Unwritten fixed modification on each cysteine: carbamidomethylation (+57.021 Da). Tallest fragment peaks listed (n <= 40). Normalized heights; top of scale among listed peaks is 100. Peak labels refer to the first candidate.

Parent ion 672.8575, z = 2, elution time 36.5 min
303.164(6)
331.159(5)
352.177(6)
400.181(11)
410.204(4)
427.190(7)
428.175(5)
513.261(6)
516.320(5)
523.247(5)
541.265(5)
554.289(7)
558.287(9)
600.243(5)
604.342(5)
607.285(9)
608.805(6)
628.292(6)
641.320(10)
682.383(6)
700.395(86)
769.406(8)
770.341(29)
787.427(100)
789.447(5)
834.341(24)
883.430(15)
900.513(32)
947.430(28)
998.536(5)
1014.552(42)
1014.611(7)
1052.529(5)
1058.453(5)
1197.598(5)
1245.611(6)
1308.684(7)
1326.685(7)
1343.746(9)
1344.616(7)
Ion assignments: 700.395 is y6, 787.427 is y7, 900.513 is y8, 1014.552 is y9, 331.159 is b4, 558.287 is b6, 682.383 is y6-H2O, 427.190 is b5-H2O, 428.175 is b5-NH3, 541.265 is b6-NH3, 628.292 is b7-NH3, 1052.529 is b11-H2O, 303.164 is a4, 400.181 is int. SPSQ, 554.289 is int. PSQLQ
Assignment: SSGVNLSPSQLQK (0.90)
Modifications: none
Elemental formula: C56H97N17O21
Precursor error: -3.0 ppm
Cleavages seen: 4 of 12
Observed mass: 1343.700 Da

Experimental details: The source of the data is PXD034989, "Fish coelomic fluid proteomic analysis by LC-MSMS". Cleaved with trypsin. The mass spectrometer was timsTOF Pro.